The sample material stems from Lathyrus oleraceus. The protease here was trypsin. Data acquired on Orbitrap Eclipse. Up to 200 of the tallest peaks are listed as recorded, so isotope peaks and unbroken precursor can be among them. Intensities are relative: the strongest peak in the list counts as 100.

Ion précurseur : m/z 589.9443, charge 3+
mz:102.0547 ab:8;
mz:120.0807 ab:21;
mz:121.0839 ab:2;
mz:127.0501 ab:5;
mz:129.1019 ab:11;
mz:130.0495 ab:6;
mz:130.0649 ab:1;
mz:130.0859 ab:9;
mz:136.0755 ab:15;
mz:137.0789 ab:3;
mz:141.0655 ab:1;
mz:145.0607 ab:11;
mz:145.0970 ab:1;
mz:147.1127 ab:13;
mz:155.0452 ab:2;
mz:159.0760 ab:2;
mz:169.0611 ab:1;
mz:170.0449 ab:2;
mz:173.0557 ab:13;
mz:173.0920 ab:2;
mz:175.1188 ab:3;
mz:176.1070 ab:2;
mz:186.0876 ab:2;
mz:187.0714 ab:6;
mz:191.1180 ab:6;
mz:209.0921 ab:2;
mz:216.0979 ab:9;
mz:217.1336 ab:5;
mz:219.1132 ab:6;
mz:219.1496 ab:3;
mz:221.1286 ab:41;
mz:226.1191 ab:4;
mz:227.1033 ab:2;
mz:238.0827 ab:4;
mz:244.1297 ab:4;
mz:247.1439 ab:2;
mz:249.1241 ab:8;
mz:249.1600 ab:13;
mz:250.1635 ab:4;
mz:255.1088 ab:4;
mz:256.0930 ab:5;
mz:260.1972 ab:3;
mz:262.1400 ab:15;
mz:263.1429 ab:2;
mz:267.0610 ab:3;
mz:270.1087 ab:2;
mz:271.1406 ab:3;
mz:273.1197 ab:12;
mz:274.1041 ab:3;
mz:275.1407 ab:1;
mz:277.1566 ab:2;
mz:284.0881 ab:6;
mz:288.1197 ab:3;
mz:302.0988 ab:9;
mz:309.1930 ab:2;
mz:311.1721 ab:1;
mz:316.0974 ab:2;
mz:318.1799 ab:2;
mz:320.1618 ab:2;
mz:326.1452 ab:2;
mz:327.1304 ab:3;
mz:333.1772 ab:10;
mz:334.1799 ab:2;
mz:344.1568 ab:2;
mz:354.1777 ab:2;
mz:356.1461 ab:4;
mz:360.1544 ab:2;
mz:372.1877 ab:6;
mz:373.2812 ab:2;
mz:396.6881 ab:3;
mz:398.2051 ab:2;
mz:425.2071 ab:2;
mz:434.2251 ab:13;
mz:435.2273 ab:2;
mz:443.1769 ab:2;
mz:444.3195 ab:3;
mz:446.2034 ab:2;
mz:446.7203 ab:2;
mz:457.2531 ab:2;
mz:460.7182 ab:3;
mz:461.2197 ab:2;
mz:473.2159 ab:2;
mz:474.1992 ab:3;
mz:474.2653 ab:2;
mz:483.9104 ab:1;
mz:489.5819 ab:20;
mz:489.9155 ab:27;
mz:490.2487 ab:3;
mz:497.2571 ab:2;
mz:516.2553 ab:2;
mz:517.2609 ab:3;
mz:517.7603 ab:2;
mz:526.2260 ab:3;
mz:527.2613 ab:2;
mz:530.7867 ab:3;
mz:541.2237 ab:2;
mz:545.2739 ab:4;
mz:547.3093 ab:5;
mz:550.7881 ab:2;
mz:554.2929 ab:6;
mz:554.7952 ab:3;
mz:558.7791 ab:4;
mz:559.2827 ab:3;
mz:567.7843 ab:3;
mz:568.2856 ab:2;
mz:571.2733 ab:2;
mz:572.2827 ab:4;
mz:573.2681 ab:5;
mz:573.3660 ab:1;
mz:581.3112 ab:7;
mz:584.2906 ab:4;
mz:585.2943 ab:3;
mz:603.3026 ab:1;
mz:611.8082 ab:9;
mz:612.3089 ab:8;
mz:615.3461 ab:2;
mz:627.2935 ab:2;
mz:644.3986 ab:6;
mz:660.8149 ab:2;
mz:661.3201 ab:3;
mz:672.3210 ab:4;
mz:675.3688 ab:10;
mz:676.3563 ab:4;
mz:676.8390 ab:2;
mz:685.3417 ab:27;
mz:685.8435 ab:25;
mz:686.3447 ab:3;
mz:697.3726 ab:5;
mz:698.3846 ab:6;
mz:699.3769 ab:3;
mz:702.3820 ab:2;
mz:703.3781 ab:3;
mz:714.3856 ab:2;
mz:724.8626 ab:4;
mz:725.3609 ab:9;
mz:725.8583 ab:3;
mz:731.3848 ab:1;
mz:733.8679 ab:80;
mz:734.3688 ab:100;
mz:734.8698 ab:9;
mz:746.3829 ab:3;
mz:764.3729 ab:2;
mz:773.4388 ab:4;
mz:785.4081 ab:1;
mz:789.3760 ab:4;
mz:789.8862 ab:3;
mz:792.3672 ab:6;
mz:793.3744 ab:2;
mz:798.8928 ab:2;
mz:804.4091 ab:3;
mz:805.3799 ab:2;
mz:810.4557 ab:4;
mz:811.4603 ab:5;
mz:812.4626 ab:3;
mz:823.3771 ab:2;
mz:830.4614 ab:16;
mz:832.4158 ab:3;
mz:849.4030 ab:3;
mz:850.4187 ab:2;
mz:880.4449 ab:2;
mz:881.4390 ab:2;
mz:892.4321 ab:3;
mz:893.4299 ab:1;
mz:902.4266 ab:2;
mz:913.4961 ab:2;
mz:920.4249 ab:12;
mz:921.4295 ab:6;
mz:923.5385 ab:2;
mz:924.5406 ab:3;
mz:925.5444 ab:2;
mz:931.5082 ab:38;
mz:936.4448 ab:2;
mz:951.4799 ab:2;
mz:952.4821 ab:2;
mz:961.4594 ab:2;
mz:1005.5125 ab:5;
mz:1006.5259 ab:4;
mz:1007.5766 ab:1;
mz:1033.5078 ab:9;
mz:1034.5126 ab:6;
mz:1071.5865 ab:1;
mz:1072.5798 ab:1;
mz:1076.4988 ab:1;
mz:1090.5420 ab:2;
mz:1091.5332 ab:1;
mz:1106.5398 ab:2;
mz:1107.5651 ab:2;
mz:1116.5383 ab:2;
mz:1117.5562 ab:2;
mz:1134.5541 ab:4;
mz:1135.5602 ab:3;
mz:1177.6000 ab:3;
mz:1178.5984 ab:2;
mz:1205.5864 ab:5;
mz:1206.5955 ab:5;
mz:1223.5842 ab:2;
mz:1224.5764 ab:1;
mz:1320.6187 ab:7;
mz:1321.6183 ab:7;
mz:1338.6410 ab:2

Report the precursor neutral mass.
Neutral mass = 3 × (m/z − 1.00728) = 1766.811 Da.

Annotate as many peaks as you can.
147.11 y1 +K | 262.14 y2 +D | 333.18 y3 +A | 434.23 y4 +T | 547.31 y5 +L | 675.37 y7 +GA | 804.41 y8 +E | 951.48 y9 +F | 554.29 y10++ +R | 611.81 y11++ +D | 685.34 y12++ +F | 733.87 y13++ +P | 489.58 y13+++ | 173.06 b2 +DG | 302.10 b3 +E | 129.10 y1-H2O | 130.09 y1-NH3 | 244.13 y2-H2O | 1205.59 y11-NH3 | 724.86 y13-H2O++ | 725.36 y13-NH3++ | 155.05 b2-H2O | 284.09 b3-H2O | 474.20 b8-NH3++ | 145.06 a2 | 274.10 a3 | 270.11 internal TAD-H2O | 288.12 internal TAD | 360.15 internal PFD | 516.26 internal PFDR | 792.37 internal PFDRFE | 102.05 immonium E | 120.08 immonium F | 121.08 immonium F isotope | 263.14 y2 isotope | 334.18 y3 isotope | 435.23 y4 isotope | 489.92 y13+++ isotope | 490.25 y13+++ 2nd isotope | 554.80 y10++ isotope | 612.31 y11++ isotope | 685.84 y12++ isotope | 686.34 y12++ 2nd isotope | 725.86 y13-NH3++ isotope | 734.37 y13++ isotope | 734.87 y13++ 2nd isotope | 793.37 internal PFDRFE isotope | 952.48 y9 isotope | 1206.60 y11-NH3 isotope

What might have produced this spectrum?
1) DGEPFDRFEGALTADK (prob. 99%)
Another precursor seems to contribute: YIGQSFM[Oxidation]IILSHANR (3+), giving 175.12 y1 | 277.16 b2 | 497.26 y4 | 584.29 y5 | 697.37 y6 | 810.46 y7 | 923.54 y8